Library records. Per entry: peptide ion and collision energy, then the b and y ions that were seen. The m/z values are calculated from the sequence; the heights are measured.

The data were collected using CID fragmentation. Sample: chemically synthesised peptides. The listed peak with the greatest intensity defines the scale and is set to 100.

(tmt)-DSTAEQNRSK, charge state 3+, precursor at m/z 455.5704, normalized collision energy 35
147.113 → 5 y1
234.145 → 3 y2
252.648 → 4 y4++
316.677 → 14 y5++
345.197 → 8 b1
381.199 → 30 y6++
390.246 → 8 y3
416.717 → 26 y7++
432.229 → 22 b2
504.289 → 51 y4
510.757 → 18 y9++
533.277 → 62 b3
566.283 → 30 b8++
604.314 → 100 b4
609.799 → 49 b9++
632.347 → 54 y5
733.357 → 39 b5
761.390 → 19 y6
861.415 → 4 b6
1020.507 → 3 y9

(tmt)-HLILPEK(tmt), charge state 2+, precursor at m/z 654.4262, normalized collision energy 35
367.229 → 32 b1
376.276 → 22 y1
480.313 → 43 b2
505.318 → 3 y2
593.397 → 57 b3
602.371 → 100 y3
706.481 → 58 b4
715.455 → 55 y4
828.539 → 41 y5
932.577 → 7 b6
941.623 → 31 y6

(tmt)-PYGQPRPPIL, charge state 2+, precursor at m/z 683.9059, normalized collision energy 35
342.239 → 7 y3
439.292 → 57 y4
464.764 → 33 b6++
490.286 → 13 b2
513.290 → 7 b7++
547.308 → 15 b3
561.817 → 9 b8++
595.393 → 30 y5
618.359 → 100 b9++
692.445 → 35 y6
772.419 → 2 b5
820.504 → 7 y7
877.525 → 22 y8
928.520 → 26 b6
1025.573 → 4 b7
1040.589 → 9 y9

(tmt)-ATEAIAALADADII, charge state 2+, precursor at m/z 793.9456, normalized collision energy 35
531.298 → 7 b3
546.277 → 7 y5
602.335 → 7 b4
617.314 → 21 y6
715.419 → 43 b5
730.398 → 43 y7
786.456 → 14 b6
857.493 → 86 b7
872.472 → 14 y9
970.577 → 100 b8
1041.614 → 36 b9
1156.641 → 7 b10
1342.705 → 36 b12

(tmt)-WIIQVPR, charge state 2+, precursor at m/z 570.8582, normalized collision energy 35
175.119 → 7 y1
272.172 → 17 y2
371.240 → 9 y3
416.250 → 52 b1
499.299 → 16 y4
529.334 → 49 b2
612.383 → 51 y5
642.418 → 35 b3
725.467 → 88 y6
770.476 → 71 b4
869.545 → 100 b5
966.597 → 6 b6

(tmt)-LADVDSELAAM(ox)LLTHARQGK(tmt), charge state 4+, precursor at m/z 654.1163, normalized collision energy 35
343.254 → 8 b1
359.232 → 8 y4++
376.276 → 31 y1
394.751 → 15 y5++
414.291 → 5 b2
418.261 → 3 y9+++
433.297 → 8 y2
463.280 → 33 y6++
467.273 → 8 y10+++
490.952 → 21 y11+++
513.804 → 74 y7++
514.631 → 38 y12+++
529.318 → 23 b3
552.326 → 26 y13+++
561.356 → 23 y3
570.346 → 77 y8++
595.340 → 13 y14+++
624.351 → 28 y15+++
626.888 → 92 y9++
628.387 → 44 b4
662.693 → 5 y16+++
685.036 → 10 b17+++
695.716 → 13 y17+++
700.406 → 77 y10++
717.457 → 8 y4
727.723 → 13 b18+++
734.058 → 5 y18+++
735.924 → 72 y11++
743.414 → 46 b5
746.730 → 13 b19+++
757.737 → 13 y19+++
771.443 → 100 y12++
788.494 → 8 y5
827.985 → 28 y13++
830.446 → 15 b6
892.506 → 8 y14++
913.482 → 5 b15++
936.022 → 13 y15++
949.001 → 5 b16++
959.488 → 74 b7
993.536 → 3 y16++
1072.572 → 13 b8
1143.609 → 8 b9
1214.647 → 5 b10

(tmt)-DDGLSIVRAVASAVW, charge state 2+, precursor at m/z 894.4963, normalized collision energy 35
304.166 → 1 y2
345.197 → 5 b1
460.224 → 18 b2
517.246 → 3 b3
533.272 → 1 y5
543.311 → 4 b8++
578.830 → 2 b9++
579.835 → 1 y11++
628.364 → 7 b10++
630.330 → 6 b4
663.883 → 6 b11++
664.888 → 1 y13++
703.377 → 1 y7
707.399 → 16 b12++
717.362 → 4 b5
722.401 → 1 y14++
742.917 → 100 b13++
792.451 → 81 b14++
830.446 → 7 b6
859.478 → 4 y8
929.514 → 4 b7
958.547 → 4 y9
1071.631 → 3 y10
1085.615 → 1 b8
1158.663 → 9 y11
1255.721 → 3 b10
1271.747 → 1 y12
1326.758 → 3 b11
1328.769 → 20 y13
1413.790 → 3 b12
1443.795 → 6 y14
1484.827 → 11 b13
1583.895 → 1 b14

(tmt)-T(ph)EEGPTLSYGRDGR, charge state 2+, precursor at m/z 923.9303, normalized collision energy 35
347.167 → 13 y3
411.184 → 14 b1
503.268 → 2 y4
512.762 → 2 y9++
540.227 → 9 b2
560.290 → 6 y5
561.289 → 6 y10++
589.799 → 81 y11++
654.321 → 7 y12++
669.269 → 52 b3
718.842 → 32 y13++
723.353 → 16 y6
726.291 → 15 b4
750.850 → 9 b11++
808.364 → 15 b12++
810.385 → 20 y7
823.344 → 6 b5
836.875 → 2 b13++
1037.475 → 9 b7
1121.570 → 10 y10
1178.591 → 71 y11
1287.571 → 7 b9
1307.634 → 24 y12
1344.592 → 3 b10
1436.676 → 29 y13
1500.693 → 13 b11
1615.720 → 100 b12
1672.742 → 9 b13

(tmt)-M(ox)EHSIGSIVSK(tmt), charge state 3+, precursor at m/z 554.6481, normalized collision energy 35
322.157 → 5 b3++
365.673 → 14 b4++
376.276 → 36 y1
377.206 → 5 b1
381.750 → 2 y5++
422.215 → 17 b5++
450.726 → 28 b6++
463.308 → 100 y2
466.803 → 2 y7++
494.242 → 33 b7++
506.248 → 5 b2
510.319 → 12 y8++
562.376 → 91 y3
600.318 → 59 b9++
643.307 → 33 b3
675.460 → 14 y4
730.339 → 3 b4
762.492 → 9 y5
819.514 → 21 y6
843.423 → 3 b5
932.598 → 2 y7

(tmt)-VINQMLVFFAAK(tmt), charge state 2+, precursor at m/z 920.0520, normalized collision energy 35
329.239 → 38 b1
376.276 → 52 y1
442.323 → 26 b2
447.313 → 28 y2
456.281 → 28 y6++
512.823 → 3 y7++
518.350 → 19 y3
556.366 → 21 b3
578.344 → 6 y8++
642.373 → 21 y9++
665.418 → 48 y4
684.424 → 41 b4
755.936 → 33 y11++
812.487 → 100 y5
815.465 → 50 b5
928.549 → 44 b6
1024.639 → 45 y7
1027.617 → 78 b7
1155.680 → 33 y8
1174.686 → 39 b8
1283.738 → 28 y9
1321.754 → 22 b9
1392.791 → 18 b10
1397.781 → 33 y10
1463.828 → 16 b11
1510.865 → 29 y11